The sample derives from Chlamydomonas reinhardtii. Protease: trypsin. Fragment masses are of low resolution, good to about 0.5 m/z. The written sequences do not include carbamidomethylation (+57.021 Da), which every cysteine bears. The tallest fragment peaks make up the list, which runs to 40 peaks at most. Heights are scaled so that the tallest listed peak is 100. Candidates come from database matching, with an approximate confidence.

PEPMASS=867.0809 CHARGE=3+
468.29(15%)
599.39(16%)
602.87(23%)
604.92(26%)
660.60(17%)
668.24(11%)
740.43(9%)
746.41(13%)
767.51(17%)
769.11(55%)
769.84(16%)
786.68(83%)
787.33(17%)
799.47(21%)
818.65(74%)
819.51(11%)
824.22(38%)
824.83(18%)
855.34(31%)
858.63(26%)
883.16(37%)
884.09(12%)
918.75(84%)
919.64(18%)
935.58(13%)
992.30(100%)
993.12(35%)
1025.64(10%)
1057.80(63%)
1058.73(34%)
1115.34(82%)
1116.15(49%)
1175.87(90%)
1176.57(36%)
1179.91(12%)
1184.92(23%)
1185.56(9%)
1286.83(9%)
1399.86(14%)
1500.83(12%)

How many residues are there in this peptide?
A total of 24 residues.

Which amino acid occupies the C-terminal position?
Arginine, symbol R.

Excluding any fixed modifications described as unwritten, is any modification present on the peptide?
No, there is none to report.

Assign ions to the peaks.
y19 2+ at 992.30 | y18 2+ at 918.75 | y22 3+ at 786.68 | y21 2+ at 1115.34 | y16 2+ at 818.65 | y20 2+ at 1057.80 | y15 2+ at 769.11 | y23 3+ at 824.22 | y17 2+ at 883.16 | y11 2+ at 604.92 | b16-H2O 2+ at 858.63 | b22 2+ at 1184.92 | y7 at 767.51 | b5-H2O at 599.39 | b4-H2O at 468.29 | b6-H2O at 746.41 | y6 at 668.24 | y14 2+ at 740.43

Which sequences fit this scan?
ELKDMFAEVGGVDRADVVTGYDGR - 99%